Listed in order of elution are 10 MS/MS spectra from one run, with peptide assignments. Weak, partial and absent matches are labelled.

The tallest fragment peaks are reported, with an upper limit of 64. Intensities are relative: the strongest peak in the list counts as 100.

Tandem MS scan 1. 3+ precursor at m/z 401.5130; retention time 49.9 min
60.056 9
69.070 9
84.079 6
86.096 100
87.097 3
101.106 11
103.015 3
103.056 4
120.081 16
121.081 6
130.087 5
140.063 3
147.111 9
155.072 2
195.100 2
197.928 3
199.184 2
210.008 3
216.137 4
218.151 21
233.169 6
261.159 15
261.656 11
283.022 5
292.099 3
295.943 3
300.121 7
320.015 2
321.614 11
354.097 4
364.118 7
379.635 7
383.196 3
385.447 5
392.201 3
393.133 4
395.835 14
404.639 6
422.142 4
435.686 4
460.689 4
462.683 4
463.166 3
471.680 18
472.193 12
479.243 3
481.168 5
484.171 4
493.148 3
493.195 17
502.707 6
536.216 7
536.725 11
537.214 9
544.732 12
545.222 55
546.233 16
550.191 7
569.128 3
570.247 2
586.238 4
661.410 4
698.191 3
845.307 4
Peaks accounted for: 147.111 is y1 +K | 218.151 is y2 +A | 300.121 is y5²⁺ +VE[Cation:Ca]D | 545.222 is y9²⁺ | 261.159 is b2 +IF | 130.087 is y1-NH3 | 462.683 is y8-H2O²⁺ | 536.216 is y9-H2O²⁺ | 395.835 is p-NH3³⁺ | 283.022 is int. E[Cation:Ca]D | 86.096 is L/I immonium | 101.106 is K immonium | 120.081 is F immonium
Suggested sequence: IFVEDVEDAK, carrying a calcium ion in place of two protons (+37.947 Da) at an undetermined site
Confidence: highly likely

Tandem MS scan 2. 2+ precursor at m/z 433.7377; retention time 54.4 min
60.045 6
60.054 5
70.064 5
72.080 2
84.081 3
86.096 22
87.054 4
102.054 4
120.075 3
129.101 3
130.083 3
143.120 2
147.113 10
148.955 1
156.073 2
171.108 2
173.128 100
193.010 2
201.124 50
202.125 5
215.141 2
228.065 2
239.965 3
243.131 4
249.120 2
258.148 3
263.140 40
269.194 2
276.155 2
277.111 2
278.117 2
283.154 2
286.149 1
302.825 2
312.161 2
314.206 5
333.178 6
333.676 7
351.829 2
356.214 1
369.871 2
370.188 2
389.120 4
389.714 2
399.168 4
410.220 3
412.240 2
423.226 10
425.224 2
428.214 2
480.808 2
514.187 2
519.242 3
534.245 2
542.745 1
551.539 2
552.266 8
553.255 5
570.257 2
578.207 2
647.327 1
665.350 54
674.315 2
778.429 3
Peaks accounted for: 147.113 is y1 +K | 276.155 is y2 +E | 423.226 is y3 +F | 552.266 is y4 +E | 665.350 is y5 +L | 333.178 is y5²⁺ | 778.429 is y6 +L | 389.714 is y6²⁺ | 201.124 is b2 +SL | 314.206 is b3 +L | 129.101 is y1-H2O | 258.148 is y2-H2O | 647.327 is y5-H2O | 60.045 is a1 | 173.128 is a2 | 519.242 is int. LEFE | 84.081 is K-NH3 immonium | 86.096 is L/I immonium | 102.054 is E immonium | 202.125 is b2 isotope
Suggested sequence: SLLEFEK with an M+1 precursor
Confidence: almost certain

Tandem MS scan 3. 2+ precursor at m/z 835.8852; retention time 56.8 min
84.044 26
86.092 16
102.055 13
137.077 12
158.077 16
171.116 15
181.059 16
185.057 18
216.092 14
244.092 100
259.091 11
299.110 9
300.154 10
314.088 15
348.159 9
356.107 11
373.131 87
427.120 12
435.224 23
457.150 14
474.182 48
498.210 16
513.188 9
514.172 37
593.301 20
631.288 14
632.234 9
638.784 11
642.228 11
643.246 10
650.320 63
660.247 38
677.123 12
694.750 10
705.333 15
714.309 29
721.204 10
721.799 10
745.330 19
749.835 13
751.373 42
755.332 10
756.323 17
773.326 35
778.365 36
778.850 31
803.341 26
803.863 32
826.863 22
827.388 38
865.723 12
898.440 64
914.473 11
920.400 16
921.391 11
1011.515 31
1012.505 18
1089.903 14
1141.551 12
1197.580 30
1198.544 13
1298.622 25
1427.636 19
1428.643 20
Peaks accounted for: 435.224 is y3 +YRP | 593.301 is y5 +GT | 650.320 is y6 +G | 751.373 is y7 +T | 898.440 is y8 +F | 1011.515 is y9 +I | 1197.580 is y11 +GE | 1298.622 is y12 +T | 778.850 is y14²⁺ +EE | 244.092 is b2 +NE | 373.131 is b3 +E | 474.182 is b4 +T | 660.247 is b6 +GE | 773.326 is b7 +I | 920.400 is b8 +F | 778.365 is b14²⁺ | 705.333 is y13-H2O²⁺ | 356.107 is b3-NH3 | 457.150 is b4-NH3 | 513.188 is b5-H2O | 514.172 is b5-NH3 | 642.228 is b6-H2O | 755.332 is b7-H2O | 745.330 is a7 | 826.863 is p-H2O²⁺ | 827.388 is p-NH3²⁺ | 259.091 is int. EE | 300.154 is int. GEI | 84.044 is E-H2O immonium | 102.055 is E immonium
Suggested sequence: NEETGEIFTGGTYRP
Confidence: almost certain

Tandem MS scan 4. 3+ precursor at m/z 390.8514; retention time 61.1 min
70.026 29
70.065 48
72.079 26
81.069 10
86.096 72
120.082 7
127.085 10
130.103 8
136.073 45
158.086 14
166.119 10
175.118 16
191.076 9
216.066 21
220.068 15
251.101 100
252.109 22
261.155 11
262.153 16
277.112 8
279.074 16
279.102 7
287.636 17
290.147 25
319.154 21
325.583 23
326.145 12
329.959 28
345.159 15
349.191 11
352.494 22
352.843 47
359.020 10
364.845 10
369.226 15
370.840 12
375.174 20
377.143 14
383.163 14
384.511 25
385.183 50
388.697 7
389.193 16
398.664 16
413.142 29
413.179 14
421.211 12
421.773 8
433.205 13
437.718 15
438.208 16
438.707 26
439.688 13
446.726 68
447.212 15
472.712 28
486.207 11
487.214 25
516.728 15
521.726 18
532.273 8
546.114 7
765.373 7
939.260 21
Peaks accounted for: no ion series assigned
Suggested sequence: no peptide assigned

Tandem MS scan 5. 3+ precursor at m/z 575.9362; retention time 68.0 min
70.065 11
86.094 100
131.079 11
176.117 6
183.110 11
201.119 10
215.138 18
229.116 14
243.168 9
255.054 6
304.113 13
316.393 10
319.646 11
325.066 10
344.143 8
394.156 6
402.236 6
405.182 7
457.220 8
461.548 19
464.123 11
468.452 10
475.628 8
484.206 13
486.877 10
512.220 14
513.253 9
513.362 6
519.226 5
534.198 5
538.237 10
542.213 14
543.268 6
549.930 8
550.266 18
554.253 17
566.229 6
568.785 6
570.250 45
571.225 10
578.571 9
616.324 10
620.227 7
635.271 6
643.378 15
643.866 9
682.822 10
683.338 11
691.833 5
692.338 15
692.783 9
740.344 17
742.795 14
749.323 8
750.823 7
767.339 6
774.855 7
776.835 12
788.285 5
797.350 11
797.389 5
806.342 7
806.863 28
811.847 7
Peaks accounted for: no ion series assigned
Suggested sequence: no confident match

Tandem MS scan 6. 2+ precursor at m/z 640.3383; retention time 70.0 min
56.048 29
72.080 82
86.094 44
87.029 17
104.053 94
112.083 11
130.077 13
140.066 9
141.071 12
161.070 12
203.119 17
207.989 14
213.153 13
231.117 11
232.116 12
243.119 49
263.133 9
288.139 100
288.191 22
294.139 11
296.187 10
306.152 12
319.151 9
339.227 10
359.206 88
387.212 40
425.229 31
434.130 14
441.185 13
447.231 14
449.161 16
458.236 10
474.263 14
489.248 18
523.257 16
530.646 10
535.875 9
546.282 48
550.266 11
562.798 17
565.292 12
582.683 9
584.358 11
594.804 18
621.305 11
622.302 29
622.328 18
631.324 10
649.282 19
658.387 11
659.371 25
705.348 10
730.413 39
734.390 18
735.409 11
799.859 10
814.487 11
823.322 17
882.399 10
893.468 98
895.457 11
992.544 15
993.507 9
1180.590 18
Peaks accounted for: 546.282 is y6 | 659.371 is y7 +L | 730.413 is y8 +A | 893.468 is y9 +Y | 992.544 is y10 +V | 1180.590 is y12 +GM | 288.139 is b3 +VGM | 387.212 is b4 +V | 550.266 is b5 +Y | 621.305 is b6 +A | 734.390 is b7 +L | 631.324 is p-H2O²⁺ | 203.119 is int. MV-CO | 231.117 is int. MV | 72.080 is V immonium | 86.094 is L/I immonium | 104.053 is M immonium
Suggested sequence: VGMVYALGGLGDK
Confidence: almost certain

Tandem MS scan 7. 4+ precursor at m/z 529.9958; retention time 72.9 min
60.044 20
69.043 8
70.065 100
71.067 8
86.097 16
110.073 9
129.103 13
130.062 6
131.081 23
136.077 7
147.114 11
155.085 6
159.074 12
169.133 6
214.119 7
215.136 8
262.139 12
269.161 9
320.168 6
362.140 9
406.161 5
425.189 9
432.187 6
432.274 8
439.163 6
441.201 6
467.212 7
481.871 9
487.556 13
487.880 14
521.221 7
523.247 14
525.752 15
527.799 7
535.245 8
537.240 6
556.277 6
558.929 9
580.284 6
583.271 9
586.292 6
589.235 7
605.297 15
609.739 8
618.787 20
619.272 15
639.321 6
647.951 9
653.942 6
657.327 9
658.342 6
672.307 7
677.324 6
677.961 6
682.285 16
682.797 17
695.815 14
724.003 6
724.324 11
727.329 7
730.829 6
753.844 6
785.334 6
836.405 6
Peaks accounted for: no ion series assigned
Suggested sequence: unassigned

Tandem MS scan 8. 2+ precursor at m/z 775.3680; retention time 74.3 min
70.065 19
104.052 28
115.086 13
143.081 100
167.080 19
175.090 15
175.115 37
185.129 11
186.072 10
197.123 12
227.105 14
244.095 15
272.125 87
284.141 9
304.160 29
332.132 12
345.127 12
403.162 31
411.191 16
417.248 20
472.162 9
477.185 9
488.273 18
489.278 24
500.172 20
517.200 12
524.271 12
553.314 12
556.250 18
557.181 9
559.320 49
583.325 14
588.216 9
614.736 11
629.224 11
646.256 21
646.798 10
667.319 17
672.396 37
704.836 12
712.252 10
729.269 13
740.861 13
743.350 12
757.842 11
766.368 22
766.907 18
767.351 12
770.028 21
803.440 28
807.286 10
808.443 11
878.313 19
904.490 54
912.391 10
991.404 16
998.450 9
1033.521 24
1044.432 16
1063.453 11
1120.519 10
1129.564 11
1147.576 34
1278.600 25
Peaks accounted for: 175.115 is y1 +R | 304.160 is y2 +E | 417.248 is y3 +L | 488.273 is y4 +A | 559.320 is y5 +A | 672.396 is y6 +L | 803.440 is y7 +M | 904.490 is y8 +T | 1033.521 is y9 +E | 1147.576 is y10 +N | 1278.600 is y11 +M | 143.081 is b2 +AA | 272.125 is b3 +E | 403.162 is b4 +M | 517.200 is b5 +N | 646.256 is b6 +E | 991.404 is b9 +TML | 1129.564 is y10-H2O | 500.172 is b5-NH3 | 629.224 is b6-NH3 | 729.269 is b7-H2O | 1044.432 is b10-H2O | 115.086 is a2 | 766.368 is p-H2O²⁺ | 185.129 is int. LA | 104.052 is M immonium
Suggested sequence: AAEMNETMLAALER
Confidence: almost certain

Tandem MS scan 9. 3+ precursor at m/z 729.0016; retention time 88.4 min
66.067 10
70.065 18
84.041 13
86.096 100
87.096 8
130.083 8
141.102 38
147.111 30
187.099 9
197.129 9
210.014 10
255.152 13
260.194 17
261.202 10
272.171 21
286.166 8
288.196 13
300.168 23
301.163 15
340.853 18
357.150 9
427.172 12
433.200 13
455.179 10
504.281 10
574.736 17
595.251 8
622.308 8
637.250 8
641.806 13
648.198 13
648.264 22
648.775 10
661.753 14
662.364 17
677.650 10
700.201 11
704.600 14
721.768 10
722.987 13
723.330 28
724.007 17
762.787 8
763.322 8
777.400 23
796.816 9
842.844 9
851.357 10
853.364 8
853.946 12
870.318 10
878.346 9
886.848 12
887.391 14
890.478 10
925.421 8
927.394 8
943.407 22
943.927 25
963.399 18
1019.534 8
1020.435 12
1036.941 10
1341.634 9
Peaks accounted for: 147.111 is y1 +K | 260.194 is y2 +L | 662.364 is y6 | 777.400 is y7 +D | 890.478 is y8 +I | 1019.534 is y9 +E | 851.357 is y15²⁺ | 943.407 is y17²⁺ +LA | 300.168 is b2 +LW | 842.844 is y15-NH3²⁺ | 878.346 is y16-NH3²⁺ | 272.171 is a2 | 722.987 is p-H2O³⁺ | 723.330 is p-NH3³⁺ | 86.096 is L/I immonium
Suggested sequence: LWLATQADNDEIDSLSDLK and a calcium ion in place of two protons (+37.947 Da), position not fixed by the fragments
Confidence: about even

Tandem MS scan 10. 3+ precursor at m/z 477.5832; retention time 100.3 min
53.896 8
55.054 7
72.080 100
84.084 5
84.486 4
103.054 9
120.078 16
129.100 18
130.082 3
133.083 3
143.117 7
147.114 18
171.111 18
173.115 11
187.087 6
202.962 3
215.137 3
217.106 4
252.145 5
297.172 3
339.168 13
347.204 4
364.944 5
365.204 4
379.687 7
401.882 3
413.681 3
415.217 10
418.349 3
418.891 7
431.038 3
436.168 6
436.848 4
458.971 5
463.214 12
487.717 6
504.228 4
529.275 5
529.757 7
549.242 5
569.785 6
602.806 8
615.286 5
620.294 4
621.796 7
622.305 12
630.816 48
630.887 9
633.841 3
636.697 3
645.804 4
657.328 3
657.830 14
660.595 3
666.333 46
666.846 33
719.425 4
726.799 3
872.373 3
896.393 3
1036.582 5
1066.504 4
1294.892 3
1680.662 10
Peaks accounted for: no ion series assigned
Suggested sequence: not identified

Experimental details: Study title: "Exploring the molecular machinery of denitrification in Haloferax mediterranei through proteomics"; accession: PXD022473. The sample was sourced from Haloferax mediterranei ATCC 33500. Sample conditions: strain: R-4 (ATCC 33500); material: membrane fraction (detergent micelles); genotype: wild type; treatment: anaerobic with 50 mM nitrate (denitrifying); time: 6 days anaerobic incubation; medium: 20% salt water with 0.5% yeast extract; extract: Triton X-100 solubilised membrane proteins; method: reversed-phase peptide LC, positive ESI QTOF, Auto MS/MS. The digestion used trypsin. How were the ions fragmented? By CID.